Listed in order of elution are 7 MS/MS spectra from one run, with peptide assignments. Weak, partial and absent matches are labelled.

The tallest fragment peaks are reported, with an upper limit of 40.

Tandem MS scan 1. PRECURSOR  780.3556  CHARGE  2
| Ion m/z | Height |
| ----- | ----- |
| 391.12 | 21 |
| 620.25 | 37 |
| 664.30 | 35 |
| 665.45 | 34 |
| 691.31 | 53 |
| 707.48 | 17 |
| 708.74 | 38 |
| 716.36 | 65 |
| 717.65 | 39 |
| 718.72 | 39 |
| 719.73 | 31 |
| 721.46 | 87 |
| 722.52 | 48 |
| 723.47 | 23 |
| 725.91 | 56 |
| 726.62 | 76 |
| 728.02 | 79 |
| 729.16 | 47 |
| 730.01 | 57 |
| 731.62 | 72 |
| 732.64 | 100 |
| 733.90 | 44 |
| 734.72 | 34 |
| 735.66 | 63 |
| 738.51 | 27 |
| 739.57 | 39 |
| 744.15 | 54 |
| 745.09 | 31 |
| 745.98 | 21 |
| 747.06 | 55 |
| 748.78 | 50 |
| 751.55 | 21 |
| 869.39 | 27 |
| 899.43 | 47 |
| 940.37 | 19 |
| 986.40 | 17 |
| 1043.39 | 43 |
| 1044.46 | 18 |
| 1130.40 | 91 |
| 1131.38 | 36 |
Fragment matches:
m/z 391.12: y3
m/z 620.25: y6
m/z 691.31: y7
m/z 899.43: y9
m/z 986.40: y10
m/z 1043.39: y11
m/z 1130.40: y12
m/z 716.36: y15++
m/z 869.39: b10
m/z 940.37: b11
m/z 707.48: y15-H2O++
m/z 1044.46: y11 iso1
m/z 1131.38: y12 iso1
Best candidate: GATTVSGSHAAGGDESR
Reliability: 99%

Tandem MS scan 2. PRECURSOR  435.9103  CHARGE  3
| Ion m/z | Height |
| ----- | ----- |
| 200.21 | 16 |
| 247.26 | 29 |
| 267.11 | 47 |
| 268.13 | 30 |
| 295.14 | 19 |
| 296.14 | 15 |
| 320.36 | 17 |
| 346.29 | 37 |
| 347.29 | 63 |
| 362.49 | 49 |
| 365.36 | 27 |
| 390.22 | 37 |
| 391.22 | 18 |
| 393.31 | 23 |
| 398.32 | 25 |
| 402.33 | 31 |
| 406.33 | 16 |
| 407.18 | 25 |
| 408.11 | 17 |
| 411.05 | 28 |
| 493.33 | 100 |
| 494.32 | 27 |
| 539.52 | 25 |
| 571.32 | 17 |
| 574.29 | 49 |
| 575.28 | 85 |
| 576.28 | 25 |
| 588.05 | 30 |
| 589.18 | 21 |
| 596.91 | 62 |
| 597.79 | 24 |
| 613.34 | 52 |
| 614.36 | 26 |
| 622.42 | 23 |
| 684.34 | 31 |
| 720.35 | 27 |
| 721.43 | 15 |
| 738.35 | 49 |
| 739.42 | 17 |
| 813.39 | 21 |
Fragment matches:
m/z 346.29: y3
m/z 493.33: y4
m/z 247.26: y4++
m/z 622.42: y5
m/z 347.29: y6++
m/z 539.52: y9++
m/z 596.91: y10++
m/z 613.34: b5
m/z 684.34: b6
m/z 813.39: b7
m/z 407.18: b7++
m/z 571.32: b10-H2O++
m/z 398.32: b7-H2O++ or y10+++
m/z 494.32: y4 iso1
m/z 614.36: b5 iso1
Best candidate: LDRLDAEFAKK
Reliability: 99%

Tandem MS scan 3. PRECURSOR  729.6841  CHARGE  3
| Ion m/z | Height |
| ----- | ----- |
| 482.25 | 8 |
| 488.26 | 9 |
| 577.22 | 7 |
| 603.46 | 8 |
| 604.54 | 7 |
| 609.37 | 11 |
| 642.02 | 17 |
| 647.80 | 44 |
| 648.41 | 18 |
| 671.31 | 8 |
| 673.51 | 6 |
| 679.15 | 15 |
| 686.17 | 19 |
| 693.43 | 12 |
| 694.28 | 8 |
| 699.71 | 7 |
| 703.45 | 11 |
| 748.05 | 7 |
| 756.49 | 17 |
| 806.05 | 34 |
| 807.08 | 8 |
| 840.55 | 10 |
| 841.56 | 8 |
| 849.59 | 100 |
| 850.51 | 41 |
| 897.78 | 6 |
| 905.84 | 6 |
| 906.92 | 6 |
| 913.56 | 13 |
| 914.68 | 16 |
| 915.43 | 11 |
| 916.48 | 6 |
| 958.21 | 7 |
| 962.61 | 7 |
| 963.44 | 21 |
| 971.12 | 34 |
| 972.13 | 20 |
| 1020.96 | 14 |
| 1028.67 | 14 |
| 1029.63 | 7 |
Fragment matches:
m/z 488.26: y4
m/z 603.46: y5
m/z 756.49: y12++
m/z 806.05: y13++
m/z 849.59: y14++
m/z 913.56: y15++
m/z 971.12: y16++
m/z 647.80: y16+++
m/z 1028.67: y17++
m/z 686.17: y17+++
m/z 577.22: b5
m/z 1020.96: b17++
m/z 840.55: y14-H2O++
m/z 905.84: b15-H2O++
Best candidate: MDDKSVNFAQERYDEIVK
Reliability: 99%

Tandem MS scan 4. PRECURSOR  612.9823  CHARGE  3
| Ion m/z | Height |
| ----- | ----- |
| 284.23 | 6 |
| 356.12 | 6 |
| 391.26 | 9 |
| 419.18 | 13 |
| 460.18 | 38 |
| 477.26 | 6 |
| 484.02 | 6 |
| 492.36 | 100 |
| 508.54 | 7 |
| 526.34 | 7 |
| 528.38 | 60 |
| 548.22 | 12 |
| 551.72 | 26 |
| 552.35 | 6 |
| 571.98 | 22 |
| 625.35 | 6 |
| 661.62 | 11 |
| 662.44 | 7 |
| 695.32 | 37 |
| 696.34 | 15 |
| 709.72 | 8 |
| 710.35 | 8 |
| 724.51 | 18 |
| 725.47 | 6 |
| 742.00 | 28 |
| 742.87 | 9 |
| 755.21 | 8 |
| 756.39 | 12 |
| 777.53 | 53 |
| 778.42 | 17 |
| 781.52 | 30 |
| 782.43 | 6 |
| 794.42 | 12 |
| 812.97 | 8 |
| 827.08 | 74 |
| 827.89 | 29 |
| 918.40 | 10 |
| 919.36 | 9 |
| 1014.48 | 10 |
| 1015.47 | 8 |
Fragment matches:
m/z 419.18: y3
m/z 548.22: y4
m/z 695.32: y5
m/z 794.42: y6
m/z 571.98: b12++
m/z 710.35: b14++
m/z 696.34: y5 iso1
Best candidate: KPGFATSSGPIVFEPM[+15.9949]R
Reliability: 90%

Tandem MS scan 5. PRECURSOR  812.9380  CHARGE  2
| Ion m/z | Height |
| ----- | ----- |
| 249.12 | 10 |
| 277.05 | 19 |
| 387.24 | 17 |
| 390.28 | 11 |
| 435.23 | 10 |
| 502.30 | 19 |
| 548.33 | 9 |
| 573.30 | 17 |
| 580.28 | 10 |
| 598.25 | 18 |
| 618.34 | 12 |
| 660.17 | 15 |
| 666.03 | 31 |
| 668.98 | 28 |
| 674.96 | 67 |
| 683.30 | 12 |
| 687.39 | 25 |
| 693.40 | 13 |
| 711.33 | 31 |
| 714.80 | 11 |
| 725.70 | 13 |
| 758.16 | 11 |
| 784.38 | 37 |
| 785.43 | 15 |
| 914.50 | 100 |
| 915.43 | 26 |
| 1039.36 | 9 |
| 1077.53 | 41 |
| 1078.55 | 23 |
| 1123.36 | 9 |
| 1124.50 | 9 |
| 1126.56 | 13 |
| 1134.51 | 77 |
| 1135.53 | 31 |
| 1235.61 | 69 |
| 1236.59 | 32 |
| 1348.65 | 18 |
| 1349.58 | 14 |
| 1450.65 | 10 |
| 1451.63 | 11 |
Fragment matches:
m/z 387.24: y3
m/z 502.30: y4
m/z 573.30: y5
m/z 687.39: y6
m/z 914.50: y8
m/z 1077.53: y9
m/z 1134.51: y10
m/z 1235.61: y11
m/z 618.34: y11++
m/z 1348.65: y12
m/z 674.96: y12++
m/z 277.05: b2
m/z 390.28: b3
m/z 548.33: b5
m/z 711.33: b6
m/z 1450.65: b13
m/z 784.38: y7-NH3
m/z 666.03: y12-H2O++
m/z 693.40: b6-H2O
m/z 249.12: a2
m/z 683.30: a6
m/z 785.43: y7-NH3 iso1
m/z 915.43: y8 iso1
m/z 1078.55: y9 iso1
m/z 1135.53: y10 iso1
m/z 1236.59: y11 iso1
m/z 1349.58: y12 iso1
m/z 1451.63: b13 iso1
Best candidate: YIITGYINNADIVR
Reliability: 99%

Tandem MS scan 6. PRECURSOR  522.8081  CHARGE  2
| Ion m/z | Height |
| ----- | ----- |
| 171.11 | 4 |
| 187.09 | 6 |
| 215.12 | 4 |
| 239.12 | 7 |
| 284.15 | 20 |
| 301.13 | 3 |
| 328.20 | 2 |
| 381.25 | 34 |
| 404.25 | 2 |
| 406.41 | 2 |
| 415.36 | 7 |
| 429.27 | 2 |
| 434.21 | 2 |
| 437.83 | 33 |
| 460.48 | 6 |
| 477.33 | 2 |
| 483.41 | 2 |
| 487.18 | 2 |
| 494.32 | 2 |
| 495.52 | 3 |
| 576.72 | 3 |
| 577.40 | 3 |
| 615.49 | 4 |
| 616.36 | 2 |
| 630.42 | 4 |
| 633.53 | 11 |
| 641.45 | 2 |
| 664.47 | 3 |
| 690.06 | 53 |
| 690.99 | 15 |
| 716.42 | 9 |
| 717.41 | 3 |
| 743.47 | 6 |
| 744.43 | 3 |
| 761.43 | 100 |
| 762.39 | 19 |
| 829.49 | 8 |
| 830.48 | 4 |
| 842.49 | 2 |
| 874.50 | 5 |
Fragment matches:
m/z 404.25: y3
m/z 664.47: y5
m/z 761.43: y6
m/z 874.50: y7
m/z 437.83: y7++
m/z 494.32: y8++
m/z 171.11: b2
m/z 284.15: b3
m/z 381.25: b4
m/z 641.45: b6
m/z 743.47: y6-H2O
m/z 762.39: y6 iso1
Best candidate: GLLPFIQEK
Reliability: 99%

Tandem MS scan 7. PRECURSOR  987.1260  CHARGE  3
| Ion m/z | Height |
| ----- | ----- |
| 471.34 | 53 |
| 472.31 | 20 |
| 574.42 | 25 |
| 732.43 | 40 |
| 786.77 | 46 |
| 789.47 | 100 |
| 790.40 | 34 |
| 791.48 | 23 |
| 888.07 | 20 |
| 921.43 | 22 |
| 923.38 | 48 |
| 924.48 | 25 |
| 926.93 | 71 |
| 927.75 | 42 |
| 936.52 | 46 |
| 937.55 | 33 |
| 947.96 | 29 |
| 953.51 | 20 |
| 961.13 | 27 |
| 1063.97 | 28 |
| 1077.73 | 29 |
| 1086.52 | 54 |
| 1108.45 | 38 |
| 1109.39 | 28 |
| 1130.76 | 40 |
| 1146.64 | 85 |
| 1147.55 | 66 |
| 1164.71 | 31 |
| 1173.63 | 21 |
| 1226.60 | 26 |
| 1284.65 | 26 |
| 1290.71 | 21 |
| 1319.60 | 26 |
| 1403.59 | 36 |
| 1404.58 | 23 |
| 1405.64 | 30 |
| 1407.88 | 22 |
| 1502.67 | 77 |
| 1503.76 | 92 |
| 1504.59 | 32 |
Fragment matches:
m/z 732.43: y7
m/z 789.47: y8
m/z 936.52: y9
m/z 1146.64: y11
m/z 926.93: y18++
m/z 1108.45: b10
m/z 1405.64: b13
m/z 1290.71: b24-H2O++ or a12
m/z 790.40: y8 iso1
m/z 937.55: y9 iso1
m/z 1109.39: b10 iso1
m/z 1147.55: y11 iso1
Best candidate: DLQTDGADYEPISYASSPLFGPC[+57.0215]ISGAK
Reliability: 60%

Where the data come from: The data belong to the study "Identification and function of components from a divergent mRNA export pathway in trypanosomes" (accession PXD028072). The analysed material came from Trypanosoma cruzi Dm28c. Sample conditions: strain: Dm28c; genotype: wild type. For digestion, trypsin was used. MS/MS acquired on LTQ Orbitrap XL ETD. Fragment m/z values are accurate only to about 0.5.